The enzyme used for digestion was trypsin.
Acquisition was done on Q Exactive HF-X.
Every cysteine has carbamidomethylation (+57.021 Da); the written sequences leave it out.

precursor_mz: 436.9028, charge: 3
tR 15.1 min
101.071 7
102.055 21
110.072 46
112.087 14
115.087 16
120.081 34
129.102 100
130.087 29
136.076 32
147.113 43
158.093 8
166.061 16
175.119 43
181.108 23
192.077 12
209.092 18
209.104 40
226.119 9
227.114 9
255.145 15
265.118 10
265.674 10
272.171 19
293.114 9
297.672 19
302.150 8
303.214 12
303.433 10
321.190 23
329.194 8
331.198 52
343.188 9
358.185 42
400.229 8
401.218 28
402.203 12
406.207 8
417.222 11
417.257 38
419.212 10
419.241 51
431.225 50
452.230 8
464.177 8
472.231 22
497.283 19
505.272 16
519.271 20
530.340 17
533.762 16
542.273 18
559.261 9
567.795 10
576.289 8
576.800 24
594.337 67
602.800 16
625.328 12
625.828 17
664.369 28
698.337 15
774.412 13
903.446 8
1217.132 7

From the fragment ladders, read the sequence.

The precursor, m/z 436.9028 with charge state 3+, has neutral mass 1307.687 Da.

y ladder from the C-terminus, baseline water + proton = 19.018:
y1 175.119: +156.101 = R
y2 272.171: +97.052 = P
y3 400.229: +128.058 = Q
y4 497.283: +97.054 = P
y5 594.337: +97.054 = P
The gap from the last y ion to the whole peptide (MH+) is 714.36, which corresponds to residues not identified by this step

b fragments, read from the N-terminus, starting with one proton (1.007):
b2 343.188: +342.181 = a gap consistent with R + W
b3 472.231: +129.043 = E
b4 559.261: +87.030 = S

b 559.261 plus y 594.337 differs from the neutral mass plus two protons by 156.10 = R

That gives [gap 342.181]ESRPPQPR; these steps do not settle the rest.

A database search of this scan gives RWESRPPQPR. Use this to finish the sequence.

RW accounts for the 342.181 gap (calc. 342.180).
The whole peptide comes to 1307.685 Da, against 1307.687 measured.

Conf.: 0.99
Fragment annotation: immonium Q at 101.071, immonium E at 102.055, immonium R-NH3 at 112.087, y1-NH3 at 158.093, y1 at 175.119, y2-NH3 at 255.145, y2 at 272.171, y5 2+ at 297.672, b2 at 343.188, b5 2+ at 358.185, y3 at 400.229, y7 2+ at 419.241, precursor-NH3 3+ at 431.225, b3 at 472.231, y4 at 497.283, b8 2+ at 519.271, b4 at 559.261, b9 2+ at 567.795, y9 2+ at 576.800, y5 at 594.337, b5-NH3 at 698.337
Probable co-eluting peptide: NKYEDEINKR (3+), giving y2 at 303.214, b3 at 406.207, y3 at 417.257, y4 at 530.340, y6 at 774.412